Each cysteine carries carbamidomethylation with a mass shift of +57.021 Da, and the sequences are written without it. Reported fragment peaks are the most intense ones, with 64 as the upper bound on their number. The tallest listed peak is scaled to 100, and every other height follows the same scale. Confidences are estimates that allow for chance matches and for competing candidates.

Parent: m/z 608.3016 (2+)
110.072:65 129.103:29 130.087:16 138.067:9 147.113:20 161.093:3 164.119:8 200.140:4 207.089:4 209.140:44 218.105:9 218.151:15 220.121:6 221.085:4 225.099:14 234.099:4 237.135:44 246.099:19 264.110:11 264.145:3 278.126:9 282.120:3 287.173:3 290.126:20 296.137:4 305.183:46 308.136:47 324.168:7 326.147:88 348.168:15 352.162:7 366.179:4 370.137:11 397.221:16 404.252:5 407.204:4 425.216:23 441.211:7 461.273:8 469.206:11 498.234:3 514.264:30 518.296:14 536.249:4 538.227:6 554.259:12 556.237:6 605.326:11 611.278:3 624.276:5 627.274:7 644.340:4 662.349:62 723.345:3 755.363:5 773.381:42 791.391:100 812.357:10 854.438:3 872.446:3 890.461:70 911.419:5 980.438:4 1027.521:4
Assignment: TSHVEGSGGVSAK
Conf.: high, 99%
Elemental formula: C49H82N16O20
Precursor error: -0.4 ppm
From protein: Zinc finger protein 512 (ZNF512, Q96ME7)
Location: 88-100
Identified fragments:
Imm-H	110.07
y1-H2O	129.10
y1-NH3	130.09
y1	147.11
a2	161.09
y2-H2O	200.14
SH-H2O internal	207.09
HV-CO internal	209.14
y2	218.15
SH internal	225.10
HV internal	237.14
y3-H2O	287.17
y3	305.18
b3-H2O	308.14
SHV internal	324.17
b3	326.15
HVE-H2O internal	348.17
HVE internal	366.18
a4	397.22
y4	404.25
b4-H2O	407.20
b4	425.22
y5	461.27
y11++	514.26
y6	518.30
b5-H2O	536.25
b5	554.26
y7	605.33
b6	611.28
y8-H2O	644.34
y8	662.35
y9-H2O	773.38
y9	791.39
b9	812.36
y10-H2O	872.45
y10	890.46
b10	911.42
b11-H2O	980.44
y11	1027.52

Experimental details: The sample analysed here came from Homo sapiens. These are HCD spectra.